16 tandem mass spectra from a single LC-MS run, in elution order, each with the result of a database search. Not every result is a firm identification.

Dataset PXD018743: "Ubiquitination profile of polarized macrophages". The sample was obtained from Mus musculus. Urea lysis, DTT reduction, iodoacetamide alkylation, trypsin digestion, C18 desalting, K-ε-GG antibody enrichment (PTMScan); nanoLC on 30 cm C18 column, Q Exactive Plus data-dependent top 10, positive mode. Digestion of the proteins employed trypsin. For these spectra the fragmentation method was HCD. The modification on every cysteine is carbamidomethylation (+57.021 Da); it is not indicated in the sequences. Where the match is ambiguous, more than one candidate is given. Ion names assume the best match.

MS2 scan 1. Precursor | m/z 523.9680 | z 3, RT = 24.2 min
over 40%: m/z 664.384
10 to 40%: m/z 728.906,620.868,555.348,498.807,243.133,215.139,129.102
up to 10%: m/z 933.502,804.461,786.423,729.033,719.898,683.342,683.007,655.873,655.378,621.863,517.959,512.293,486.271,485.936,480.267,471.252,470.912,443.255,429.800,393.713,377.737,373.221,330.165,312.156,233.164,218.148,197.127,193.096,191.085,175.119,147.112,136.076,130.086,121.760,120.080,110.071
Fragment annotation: y1 +R 175.119, y3 +PT 373.221, y6++ +KPR 377.737, y7++ +K(gg) 498.807, y8++ +I 555.348, y9++ +M 620.868, y10++ +S 664.384, y10+++ 443.255, y11++ +E 728.906, y11+++ 486.271, b2 +LE 243.133, b3 +S 330.165, y4-NH3 512.293, y10-H2O++ 655.378, y10-NH3++ 655.873, y11-H2O++ 719.898, b3-H2O 312.156, a2 215.139, parent-H2O+++ 517.959
Putative peptide: LESMIK(gg)KPRPTR
Reliability: strong, 95%

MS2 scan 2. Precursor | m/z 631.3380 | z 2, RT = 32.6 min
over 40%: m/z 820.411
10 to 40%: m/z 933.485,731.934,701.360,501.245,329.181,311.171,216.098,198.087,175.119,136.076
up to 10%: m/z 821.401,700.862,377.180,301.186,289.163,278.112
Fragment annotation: y1 +R 175.119, y6 820.411, y7 +I 933.485, b2 +NT 216.098, b3 +L 329.181, b2-H2O 198.087, b3-H2O 311.171, a3 301.186
Putative peptide: NTLIGSCVK(gg)R
Reliability: strong, 90%

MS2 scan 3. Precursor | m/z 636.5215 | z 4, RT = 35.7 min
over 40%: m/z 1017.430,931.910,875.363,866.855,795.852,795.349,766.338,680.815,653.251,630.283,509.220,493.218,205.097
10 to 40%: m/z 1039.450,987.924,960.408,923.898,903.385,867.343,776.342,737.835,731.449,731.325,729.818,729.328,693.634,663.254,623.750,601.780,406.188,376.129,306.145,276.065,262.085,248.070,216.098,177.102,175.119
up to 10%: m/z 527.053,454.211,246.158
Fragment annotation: y1 +R 175.119, y2 +A 246.158, y3 +C 406.188, y4 +S 493.218, y5 +C 653.251, y6 +L 766.338, y7 +H 903.385, y8 +G 960.408, y9 +G 1017.430, y9++ 509.220, y10++ +K(gg) 630.283, y11++ +T 680.815, y11+++ 454.211, y12++ +N 737.835, y13++ +N(deam) 795.349, y14++ +C 875.363, y15++ +L 931.910, y17++ +SQ 1039.450, b2 +FG 205.097, b3 +T 306.145, y12-NH3++ 729.328, y14-NH3++ 866.855, b6-H2O 663.254, b7-H2O 776.342, a2 177.102, internal SQ 216.098, internal CS 248.070, internal TC 262.085, internal CN(deam) 276.065, internal CSQ 376.129, y13++ isotope 795.852
Putative peptide: FGTCSQLCN(deam)NTK(gg)GGHLCSCAR
Reliability: moderate, 80%
Lower-ranked matches: FGTCSQLCNN(deam)TK(gg)GGHLCSCAR - very weak, 5%

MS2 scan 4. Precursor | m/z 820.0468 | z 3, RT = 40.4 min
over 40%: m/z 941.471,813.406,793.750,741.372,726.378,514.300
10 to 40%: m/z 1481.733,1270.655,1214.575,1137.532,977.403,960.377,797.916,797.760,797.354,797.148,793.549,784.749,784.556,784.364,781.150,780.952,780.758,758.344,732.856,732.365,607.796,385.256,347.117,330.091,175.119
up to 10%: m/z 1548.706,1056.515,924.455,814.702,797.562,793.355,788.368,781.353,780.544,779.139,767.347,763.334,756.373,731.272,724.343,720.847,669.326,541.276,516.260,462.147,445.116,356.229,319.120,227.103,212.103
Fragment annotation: y1 +R 175.119, y3 +PL 385.256, y4 +E 514.300, y6 +PD 726.378, y7 +S 813.406, y8 +Q 941.471, y10 +SK(gg) 1270.655, y12 +PN 1481.733, y12++ 741.372, y13++ +L 797.916, y16++ +DCK(gg) 1056.515, b2 +WC 347.117, b3 +D 462.147, b6 +CK(gg)L 977.403, y8-NH3 924.455, y12-H2O++ 732.365, y12-NH3++ 732.856, b6-NH3 960.377, a2 319.120, internal PN 212.103, internal EP 227.103, internal K(gg)L 356.229, internal CK(gg)L 516.260, internal PNSK(gg) 541.276
Putative peptide: WCDCK(gg)LPNSK(gg)QSPDEPLR
Reliability: strong, 90%

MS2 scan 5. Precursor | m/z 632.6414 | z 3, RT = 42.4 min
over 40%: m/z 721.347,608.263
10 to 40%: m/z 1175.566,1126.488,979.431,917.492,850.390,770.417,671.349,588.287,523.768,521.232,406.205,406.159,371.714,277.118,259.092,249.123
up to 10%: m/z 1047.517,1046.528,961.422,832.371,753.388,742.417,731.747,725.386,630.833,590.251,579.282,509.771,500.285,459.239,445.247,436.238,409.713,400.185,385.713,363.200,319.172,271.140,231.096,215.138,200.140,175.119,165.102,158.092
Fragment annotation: y1 +R 175.119, y3 +SG 319.172, y4 +S 406.205, y5 +N(deam) 521.232, y6 +S 608.263, y7 +I 721.347, y8 +E 850.390, y9 +E 979.431, b3 +K(gg)KE 500.285, b5 +NG 671.349, b6 +V 770.417, b6++ 385.713, b7 +F 917.492, b8 +E 1046.528, b8++ 523.768, b9 +E 1175.566, b9++ 588.287, y1-NH3 158.092, y6-H2O 590.251, y8-H2O 832.371, y9-H2O 961.422, b6-NH3 753.388, b9-H2O++ 579.282, a6 742.417, internal EE-CO 231.096, internal FE-CO 249.123, internal EE 259.092, internal NGV 271.140, internal FE 277.118, internal ENGV 400.185, internal FEE 406.159
Putative peptide: K(gg)KENGVFEEISN(deam)SSGR
Reliability: strong, 90%

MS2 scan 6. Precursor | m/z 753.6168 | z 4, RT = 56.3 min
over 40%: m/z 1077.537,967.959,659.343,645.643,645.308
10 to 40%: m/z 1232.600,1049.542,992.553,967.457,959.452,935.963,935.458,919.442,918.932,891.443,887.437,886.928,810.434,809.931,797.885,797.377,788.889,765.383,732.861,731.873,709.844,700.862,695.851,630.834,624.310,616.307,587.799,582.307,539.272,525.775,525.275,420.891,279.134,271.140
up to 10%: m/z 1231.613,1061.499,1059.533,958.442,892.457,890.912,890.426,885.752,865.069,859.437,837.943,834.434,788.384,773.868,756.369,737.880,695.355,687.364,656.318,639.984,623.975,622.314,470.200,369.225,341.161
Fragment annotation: y3 +PPR 369.225, y10++ 582.307, y11++ +P 630.834, y11+++ 420.891, y12++ +G 659.343, y13++ +M(ox) 732.861, y14++ +E 797.377, y15++ +W 890.426, y16++ +G 918.932, y17++ +P 967.457, y17+++ 645.308, y23+++ 885.752, b5 687.364, b6 +F 834.434, b8 +GW 1077.537, b8++ 539.272, b9++ +P 587.799, b10 +G 1231.613, b10++ 616.307, b12++ +WE 773.868, y11-NH3++ 622.314, y13-CH4SO++ 700.862, y14-CH4SO++ 765.383, y14-H2O++ 788.384, y16-CH4SO++ 886.928, y17-CH4SO++ 935.458, b8-H2O 1059.533, a8 1049.542, internal GWP 341.161, internal PGWE 470.200, y17+++ isotope 645.643, y14-H2O++ isotope 788.889, y14++ isotope 797.885, y16-CH4SO++ isotope 887.437, y17-CH4SO++ isotope 935.963, y17++ isotope 967.959
Putative peptide: LK(gg)HGHFGWPGWEM(ox)GPPGNWSPRPPR selected as M+1
Reliability: very strong, 99%

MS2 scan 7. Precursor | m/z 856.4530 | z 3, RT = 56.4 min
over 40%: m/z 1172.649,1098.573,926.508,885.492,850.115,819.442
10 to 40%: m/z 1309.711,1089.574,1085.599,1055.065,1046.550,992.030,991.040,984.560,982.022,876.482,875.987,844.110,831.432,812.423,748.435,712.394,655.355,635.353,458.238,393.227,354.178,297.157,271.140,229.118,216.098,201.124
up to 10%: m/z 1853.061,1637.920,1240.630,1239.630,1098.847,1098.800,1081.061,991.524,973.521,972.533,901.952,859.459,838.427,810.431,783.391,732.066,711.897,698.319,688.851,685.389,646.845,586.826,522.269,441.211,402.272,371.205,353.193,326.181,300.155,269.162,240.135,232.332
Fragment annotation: y3 +FAR 393.227, y4 +E 522.269, y5 +I 635.353, y6 +L 748.435, y7 +H 885.492, y8 +V 984.560, y9 +T 1085.599, y10 +S 1172.649, y10++ 586.826, y11 +H 1309.711, y11++ 655.355, y12++ +L 711.897, y14++ +SQ 819.442, y15++ +I 875.987, y16++ +T 926.508, y17++ +E 991.040, y18++ +Q 1055.065, y19++ +S 1098.573, b2 +QK(gg) 371.205, b3 +S 458.238, y11-NH3++ 646.845, y14-H2O++ 810.431, y17-H2O++ 982.022, y18-NH3++ 1046.550, y19-H2O++ 1089.574, b2-H2O 353.193, b2-NH3 354.178, b3-NH3 441.211, b5-NH3 698.319, b10-H2O 1239.630, b10-NH3 1240.630, b11-H2O++ 688.851, b13-NH3++ 783.391, parent-H2O+++ 850.115, internal IS 201.124, internal SQ 216.098, y12++ isotope 712.394, y15++ isotope 876.482
Putative peptide: QK(gg)SQETISQLHSTVHLIEFAR selected as M+1
Reliability: very strong, 99%

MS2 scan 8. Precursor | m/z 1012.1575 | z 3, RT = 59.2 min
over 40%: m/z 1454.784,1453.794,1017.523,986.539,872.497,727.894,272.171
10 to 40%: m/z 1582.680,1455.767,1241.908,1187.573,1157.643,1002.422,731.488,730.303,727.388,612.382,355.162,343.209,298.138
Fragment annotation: y2 +PR 272.171, y3 +A 343.209, y6 +GLV 612.382, y8 +PY 872.497, y9 +N 986.539, y14++ 727.388, b11 1002.422, internal PEA 298.138, internal GPEA 355.162, y14++ isotope 727.894
Putative peptide: AGGSN(deam)GGSGNK(gg)PQGPEAPAEGLNPYGLVAPR
Reliability: weak, 50%
Lower-ranked matches: AGGSNGGSGN(deam)K(gg)PQGPEAPAEGLNPYGLVAPR - very weak, 10%

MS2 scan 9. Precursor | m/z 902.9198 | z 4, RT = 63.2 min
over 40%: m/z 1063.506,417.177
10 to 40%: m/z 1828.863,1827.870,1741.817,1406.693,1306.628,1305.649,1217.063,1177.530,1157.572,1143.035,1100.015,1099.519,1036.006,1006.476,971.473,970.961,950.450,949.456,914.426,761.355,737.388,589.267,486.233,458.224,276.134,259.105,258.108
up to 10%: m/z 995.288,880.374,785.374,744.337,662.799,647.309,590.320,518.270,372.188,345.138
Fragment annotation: y5 590.320, y6 +F 737.388, y8 +PD 949.456, y9 +G 1006.476, y10 +G 1063.506, y11 +K(gg) 1305.649, y12 +T 1406.693, y13++ +Y 785.374, y16 +SGN 1827.870, y16++ 914.426, y17++ +I 970.961, y20++ +GAE 1099.519, y21++ +S 1143.035, b2 +FQ 276.134, b3 +K(gg) 518.270, b4 +E 647.309, b5 +N 761.355, b7++ +PG 458.224, b9 +FD 1177.530, b9++ 589.267, b10++ +F 662.799, b2-NH3 259.105, b5-NH3 744.337, internal GAE 258.108, internal SGAE 345.138, internal K(gg)E 372.188, internal PGFD 417.177, internal K(gg)EN 486.233, y20++ isotope 1100.015, y16 isotope 1828.863
Putative peptide: FQK(gg)ENPGFDFSGAEISGNYTK(gg)GGPDFSNLEK
Reliability: strong, 90%

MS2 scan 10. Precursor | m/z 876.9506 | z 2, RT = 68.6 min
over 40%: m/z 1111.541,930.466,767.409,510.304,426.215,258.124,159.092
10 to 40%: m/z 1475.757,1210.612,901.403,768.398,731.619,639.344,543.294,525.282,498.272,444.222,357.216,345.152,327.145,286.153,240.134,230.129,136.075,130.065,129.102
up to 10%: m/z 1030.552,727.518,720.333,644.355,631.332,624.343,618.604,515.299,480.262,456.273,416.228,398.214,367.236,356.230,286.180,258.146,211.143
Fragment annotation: y6 901.403, y8 +PL 1111.541, y9 +V 1210.612, b2 +WA 258.124, b3 +S 345.152, b4 +V 444.222, b5 +V 543.294, b3-H2O 327.145, b4-H2O 426.215, b5-H2O 525.282, b6-H2O 624.343, a2 230.129, a4 416.228, a5 515.299, internal PL 211.143, internal ASV-H2O 240.134, internal ASV 258.146, internal ASVV 357.216, internal VPLG 367.236, internal PLGK(gg) 510.304, internal PLGK(gg)E 639.344, internal PLGK(gg)EQ 767.409, immonium Y 136.075, immonium W 159.092
Putative peptide: WASVVVPLGK(gg)EQYY
Reliability: strong, 90%

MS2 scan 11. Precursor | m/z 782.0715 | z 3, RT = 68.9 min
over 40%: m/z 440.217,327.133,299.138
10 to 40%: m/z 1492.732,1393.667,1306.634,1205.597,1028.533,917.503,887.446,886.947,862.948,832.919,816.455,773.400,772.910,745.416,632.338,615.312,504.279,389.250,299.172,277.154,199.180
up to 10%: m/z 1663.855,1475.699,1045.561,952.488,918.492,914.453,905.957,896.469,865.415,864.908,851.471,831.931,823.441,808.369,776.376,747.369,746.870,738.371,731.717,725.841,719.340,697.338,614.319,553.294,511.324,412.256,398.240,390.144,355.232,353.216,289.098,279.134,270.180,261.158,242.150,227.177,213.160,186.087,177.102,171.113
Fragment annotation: y2 +K(gg)K 389.250, y3 +D 504.279, y4 +Q 632.338, y5 +L 745.416, y6 +A 816.455, y7 +T 917.503, y8 +Q 1045.561, y9 +C 1205.597, y10 +T 1306.634, y11 +S 1393.667, y11++ 697.338, y12 +V 1492.732, y12++ 746.870, y14++ +GL 831.931, y16++ +IQ 952.488, b2 +YY 327.133, b3 +L 440.217, b4 +I 553.294, b6 +QG 738.371, b7 +L 851.471, y4-H2O 614.319, y4-NH3 615.312, y8-NH3 1028.533, y12-NH3 1475.699, y15-H2O++ 886.947, y15-NH3++ 887.446, a2 299.138, internal GL 171.113, internal QG 186.087, internal LI-CO 199.180, internal LV 213.160, internal LI 227.177, internal IQ 242.150, internal GLV 270.180, internal YL 277.154, internal CQ 289.098, internal IQG 299.172, internal LIQ 355.232, internal TCQ 390.144, internal QGLV 398.240, internal LIQG 412.256, y12++ isotope 747.369
Putative peptide: YYLIQGLVSTCQTALQDK(gg)K selected as M+1
Reliability: strong, 95%

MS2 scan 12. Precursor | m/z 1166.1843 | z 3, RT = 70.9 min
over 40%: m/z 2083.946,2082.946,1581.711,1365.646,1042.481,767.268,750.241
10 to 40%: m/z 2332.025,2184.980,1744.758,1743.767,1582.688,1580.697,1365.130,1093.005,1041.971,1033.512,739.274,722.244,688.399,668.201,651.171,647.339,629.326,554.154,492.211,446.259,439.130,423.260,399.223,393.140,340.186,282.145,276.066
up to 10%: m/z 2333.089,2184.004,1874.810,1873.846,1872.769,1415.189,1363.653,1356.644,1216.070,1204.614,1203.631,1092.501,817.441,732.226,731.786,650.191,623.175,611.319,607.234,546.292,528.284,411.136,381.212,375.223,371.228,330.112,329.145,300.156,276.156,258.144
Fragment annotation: y2 +EK 276.156, y3 +V 375.223, y4 +A 446.259, y5 +K(gg) 688.399, y6 +E 817.441, y8 +SE 1033.512, y10 +GL 1203.631, y11 +C 1363.653, y13 +GC 1580.697, y14 +Y 1743.767, y17 +PLE 2082.946, y17++ 1041.971, y18 +T 2184.004, y18++ 1092.501, y23++ 1365.130, b2 +CD 276.066, b3 +Y 439.130, b4 +D 554.154, b5 +N 668.201, b6 +V 767.268, y2-H2O 258.144, y23-NH3++ 1356.644, b5-H2O 650.191, b5-NH3 651.171, b6-NH3 750.241, a3 411.136, a6 739.274, internal PTT-H2O 282.145, internal PTT 300.156, internal DNV 329.145, internal PLE 340.186, internal YDN 393.140, internal VPTT 399.223, internal YDNV 492.211, internal PTTVF 546.292, internal PTTVFT 647.339, y17++ isotope 1042.481, y18++ isotope 1093.005, y13 isotope 1581.711, y14 isotope 1744.758, y17 isotope 2083.946
Putative peptide: CDYDNVPTTVFTPLEYGCCGLSEEK(gg)AVEK selected as M+1
Reliability: very strong, 99%

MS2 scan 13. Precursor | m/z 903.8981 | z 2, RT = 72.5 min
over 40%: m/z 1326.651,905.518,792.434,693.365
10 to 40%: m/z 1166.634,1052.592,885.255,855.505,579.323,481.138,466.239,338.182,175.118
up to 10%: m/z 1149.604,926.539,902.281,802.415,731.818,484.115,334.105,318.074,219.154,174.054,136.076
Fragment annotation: y1 +R 175.118, y2 +Y 338.182, y3 +Q 466.239, y4 +L 579.323, y5 +N 693.365, y6 +V 792.434, y7 +L 905.518, y8 +F 1052.592, y9 +N 1166.634, y10 +C 1326.651, b2 +W(diox)D 334.105, b3 +M(ox) 481.138, b6 +CNF 902.281, y9-NH3 1149.604, b6-NH3 885.255, immonium Y 136.076
Putative peptide: W(diox)DM(ox)CNFLVNLQYR
Reliability: strong, 90%

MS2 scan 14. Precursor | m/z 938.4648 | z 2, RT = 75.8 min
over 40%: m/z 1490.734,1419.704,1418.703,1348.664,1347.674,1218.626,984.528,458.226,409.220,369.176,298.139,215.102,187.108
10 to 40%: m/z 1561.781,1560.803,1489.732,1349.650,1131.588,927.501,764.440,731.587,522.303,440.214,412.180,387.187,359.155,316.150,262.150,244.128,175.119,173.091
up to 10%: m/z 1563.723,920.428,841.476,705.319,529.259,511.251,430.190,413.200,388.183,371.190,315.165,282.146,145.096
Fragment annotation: y1 +R 175.119, y2 +S 262.150, y3 +F 409.220, y4 +I 522.303, y5 +K(gg) 764.440, y6 +Y 927.501, y7 +G 984.528, y8 +F 1131.588, y9 +S 1218.626, y10 +E 1347.674, y11 +A 1418.703, y12 +A 1489.732, b2 +N(deam)V 215.102, b3 +T 316.150, b4 +A 387.187, b5 +A 458.226, b6 +A 529.259, b3-H2O 298.139, b4-H2O 369.176, b5-H2O 440.214, b6-H2O 511.251, a2 187.108, internal TA-CO 145.096, internal TA 173.091, internal TAA 244.128, internal TAAA 315.165, internal AAES 359.155, y11 isotope 1419.704, y12 isotope 1490.734
Putative peptide: N(deam)VTAAAESFGYK(gg)IFSR
Reliability: strong, 90%

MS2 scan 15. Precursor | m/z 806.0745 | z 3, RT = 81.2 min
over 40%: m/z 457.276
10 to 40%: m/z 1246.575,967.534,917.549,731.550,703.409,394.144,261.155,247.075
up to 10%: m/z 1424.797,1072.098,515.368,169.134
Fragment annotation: y2 +NK 261.155, y4 +PV 457.276, y6 +FV 703.409, y8 +TL 917.549, b2 +MD 247.075, b3 +F 394.144
Putative peptide: MDFLEDELTYK(gg)TLFVPVNK
Reliability: strong, 90%

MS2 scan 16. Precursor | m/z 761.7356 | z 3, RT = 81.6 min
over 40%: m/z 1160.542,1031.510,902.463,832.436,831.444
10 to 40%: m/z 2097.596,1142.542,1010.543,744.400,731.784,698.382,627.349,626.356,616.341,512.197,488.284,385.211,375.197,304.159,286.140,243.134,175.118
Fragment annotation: y1 +R 175.118, y2 +E 304.159, y3 +A 375.197, y4 +L 488.284, y5 +Q 616.341, y6 +Q 744.400, y7 +S 831.444, y8 +A 902.463, y9 +E 1031.510, y10 +E 1160.542, b3 +N(deam)GL 286.140, b4 +V 385.211, b5 +K(gg) 627.349, b6 +A 698.382, b9 +QIA 1010.543, y10-H2O 1142.542, internal LE 243.134
Putative peptide: N(deam)GLVK(gg)AQIALEEASQQLAER
Reliability: strong, 90%